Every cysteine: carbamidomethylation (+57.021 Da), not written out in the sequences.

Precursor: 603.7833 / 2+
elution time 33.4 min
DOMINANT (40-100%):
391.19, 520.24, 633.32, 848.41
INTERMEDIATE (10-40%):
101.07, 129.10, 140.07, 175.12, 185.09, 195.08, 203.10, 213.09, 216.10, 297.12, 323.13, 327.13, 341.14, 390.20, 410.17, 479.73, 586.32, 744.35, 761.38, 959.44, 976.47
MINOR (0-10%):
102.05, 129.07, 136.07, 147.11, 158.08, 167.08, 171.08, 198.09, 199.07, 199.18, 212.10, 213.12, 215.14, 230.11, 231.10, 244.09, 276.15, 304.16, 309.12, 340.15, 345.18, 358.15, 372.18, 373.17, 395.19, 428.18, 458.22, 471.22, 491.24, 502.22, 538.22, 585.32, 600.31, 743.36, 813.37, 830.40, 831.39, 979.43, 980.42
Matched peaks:
- 175.12: y1
- 304.16: y2
- 391.19: y3
- 520.24: y4
- 633.32: y5
- 761.38: y6
- 848.41: y7
- 976.47: y8
- 231.10: b2
- 502.22: y4-H2O
- 743.36: y6-H2O
- 744.35: y6-NH3
- 372.18: y6-H2O^2
- 830.40: y7-H2O
- 831.39: y7-NH3
- 959.44: y8-NH3
- 479.73: y8-H2O^2
- 213.09: b2-H2O
- 341.14: b3-H2O
- 428.18: b4-H2O
- 102.05: a1
- 203.10: a2
- 198.09: internal QS-H2O
- 212.10: internal TQ-H2O
- 216.10: internal QS
- 230.11: internal TQ
- 458.22: internal SQLE
- 101.07: imm(Q)
Best hit: ETQSQLESER
Confidence: 99%
Modified residues: none | Theoretical neutral mass: 1205.5524 Da | Precursor error: -0.3 ppm | Explained intensity: 66% | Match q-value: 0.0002 | Protein: Desmoplakin (Dsp, E9Q557) | Residues: 1935-1944 | Protein's organism: Mus musculus | Measured neutral mass: 1205.552 Da | Stretches of unproven order: E1-T2

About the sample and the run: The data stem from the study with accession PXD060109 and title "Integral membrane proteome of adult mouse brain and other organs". The biological source of the sample is Mus musculus. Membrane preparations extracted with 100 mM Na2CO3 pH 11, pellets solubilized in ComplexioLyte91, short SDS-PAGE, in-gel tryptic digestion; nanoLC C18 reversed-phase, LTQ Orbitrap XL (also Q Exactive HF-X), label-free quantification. Experimental condition: genotype: wild type; material: heart; extract: integral membrane fraction (carbonate-extracted); time: adult. The peptides result from digestion with trypsin.